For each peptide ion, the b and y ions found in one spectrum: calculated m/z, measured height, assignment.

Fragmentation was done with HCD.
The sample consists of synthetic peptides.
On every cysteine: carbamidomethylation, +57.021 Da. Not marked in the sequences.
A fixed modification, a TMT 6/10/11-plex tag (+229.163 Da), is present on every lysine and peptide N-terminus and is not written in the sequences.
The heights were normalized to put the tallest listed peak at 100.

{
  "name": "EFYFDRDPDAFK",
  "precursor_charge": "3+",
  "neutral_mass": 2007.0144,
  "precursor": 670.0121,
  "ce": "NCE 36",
  "moz": [359.213, 376.276, 403.734, 506.281, 523.344, 539.298, 544.274, 594.381, 601.788, 669.345, 670.346, 707.827, 709.408, 743.346, 751.878, 806.461, 816.413, 816.880, 825.412, 921.488, 931.440, 1202.568],
  "rel": [9, 14, 3, 6, 9, 16, 6, 30, 34, 12, 100, 28, 5, 2, 3, 29, 5, 2, 7, 5, 14, 2],
  "label": ["b1", "y1", "y5++", "b2", "y2", "y7++", "b6++", "y3", "b7++", "b3", "y9++", "b9++", "y4", "b10++", "y10++", "y5", "b4", "b11++", "y11++", "y6", "b5", "b7"]
}

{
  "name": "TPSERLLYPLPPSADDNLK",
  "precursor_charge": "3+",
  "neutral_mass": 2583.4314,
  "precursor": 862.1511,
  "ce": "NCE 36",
  "moz": [331.218, 376.276, 400.727, 457.269, 489.360, 513.811, 544.793, 593.319, 595.343, 603.403, 643.869, 700.411, 718.430, 748.937, 797.464, 800.446, 833.457, 840.980, 876.498, 904.494, 913.530, 934.012, 971.054, 991.526, 1026.615, 1048.547, 1079.091, 1088.578, 1105.089, 1127.618, 1185.631, 1189.678, 1286.731, 1298.715, 1395.768, 1399.815, 1558.831, 1867.016],
  "rel": [26, 34, 9, 5, 14, 8, 20, 100, 28, 46, 51, 51, 28, 14, 3, 3, 16, 4, 3, 14, 4, 9, 7, 39, 8, 7, 3, 61, 3, 32, 81, 23, 4, 4, 12, 47, 3, 3],
  "label": ["b1", "y1", "b5++", "b6++", "y2", "b7++", "y8++", "y9++", "b8++", "y3", "b9++", "b10++", "y4", "b11++", "b12++", "b5", "y5", "b13++", "b14++", "y6", "b6", "b15++", "y15++", "y7", "b7", "b17++", "y17++", "y8", "b18++", "y18++", "y9", "b8", "b9", "y10", "y11", "b10", "y12", "b15"]
}

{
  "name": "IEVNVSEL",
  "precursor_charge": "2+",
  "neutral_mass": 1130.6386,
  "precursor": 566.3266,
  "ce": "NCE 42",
  "moz": [132.102, 261.145, 343.254, 472.297, 571.365, 685.408, 784.477, 871.509],
  "rel": [14, 1, 25, 81, 54, 100, 9, 4],
  "label": ["y1", "y2", "b1", "b2", "b3", "b4", "b5", "b6"]
}

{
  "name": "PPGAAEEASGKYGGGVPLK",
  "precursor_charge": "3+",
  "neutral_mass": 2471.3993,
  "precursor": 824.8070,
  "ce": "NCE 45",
  "moz": [327.223, 376.276, 481.297, 489.360, 552.334, 586.413, 623.371, 685.481, 742.502, 752.414, 760.964, 796.482, 799.524, 808.938, 837.449, 856.545, 865.959, 881.457, 894.470, 952.494, 1019.609, 1039.526, 1073.599, 1096.547],
  "rel": [7, 71, 10, 11, 17, 100, 12, 5, 3, 15, 1, 2, 4, 2, 5, 9, 3, 17, 7, 10, 6, 6, 1, 5],
  "label": ["b1", "y1", "b3", "y2", "b4", "y3", "b5", "y4", "y5", "b6", "y11++", "y12++", "y6", "b12++", "b13++", "y7", "b14++", "b7", "b15++", "b8", "y8", "b9", "y18++", "b10"]
}

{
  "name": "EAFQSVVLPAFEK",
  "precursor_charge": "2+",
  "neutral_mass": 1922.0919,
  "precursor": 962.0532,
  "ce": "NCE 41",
  "moz": [359.213, 376.276, 430.250, 505.318, 577.318, 652.387, 705.377, 723.424, 792.409, 820.477, 891.477, 933.561, 990.546, 1032.629, 1103.630, 1131.698, 1218.729],
  "rel": [100, 62, 87, 25, 55, 27, 58, 9, 76, 68, 44, 14, 29, 5, 7, 1, 2],
  "label": ["b1", "y1", "b2", "y2", "b3", "y3", "b4", "y4", "b5", "y5", "b6", "y6", "b7", "y7", "b8", "y8", "y9"]
}

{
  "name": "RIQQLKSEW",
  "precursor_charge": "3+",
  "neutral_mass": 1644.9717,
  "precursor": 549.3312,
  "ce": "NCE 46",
  "moz": [193.639, 205.097, 314.211, 378.240, 386.271, 434.782, 499.355, 627.414, 755.473, 778.430, 868.557, 891.514, 1019.572],
  "rel": [36, 48, 29, 51, 100, 19, 83, 65, 60, 35, 75, 17, 10],
  "label": ["b1++", "y1", "b3++", "b4++", "b1", "b5++", "b2", "b3", "b4", "y4", "b5", "y5", "y6"]
}

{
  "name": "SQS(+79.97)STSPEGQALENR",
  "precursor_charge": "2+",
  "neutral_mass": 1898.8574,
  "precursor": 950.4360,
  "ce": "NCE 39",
  "moz": [175.119, 289.162, 317.202, 418.204, 445.261, 531.289, 602.326, 787.406, 916.448, 1013.501, 1100.533, 1201.581, 1288.613],
  "rel": [100, 87, 71, 15, 41, 10, 20, 70, 11, 52, 33, 22, 28],
  "label": ["y1", "y2", "b1", "y3", "b2", "y4", "y5", "y7", "y8", "y9", "y10", "y11", "y12"]
}

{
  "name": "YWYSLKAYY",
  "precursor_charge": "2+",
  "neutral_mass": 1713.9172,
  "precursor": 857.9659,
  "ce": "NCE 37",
  "moz": [393.234, 579.313, 650.379, 685.897, 742.376, 767.429, 773.440, 829.408, 886.524, 942.492, 973.556, 1136.619, 1322.698],
  "rel": [100, 64, 77, 54, 50, 31, 53, 57, 22, 43, 54, 43, 54],
  "label": ["b1", "b2", "b6++", "b7++", "b3", "b8++", "y4", "b4", "y5", "b5", "y6", "y7", "y8"]
}

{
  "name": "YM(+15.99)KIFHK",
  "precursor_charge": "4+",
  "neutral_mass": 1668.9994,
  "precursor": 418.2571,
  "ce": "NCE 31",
  "moz": [257.171, 330.705, 376.276, 377.587, 387.247, 393.234, 432.251, 449.267, 505.809, 513.335, 540.269, 579.343, 647.873, 660.403, 773.487],
  "rel": [52, 12, 100, 1, 2, 22, 2, 71, 38, 79, 2, 26, 1, 24, 1],
  "label": ["y2++", "y3++", "y1", "y5+++", "y4++", "b1", "b6+++", "b3++", "b4++", "y2", "b2", "b5++", "b6++", "y3", "y4"]
}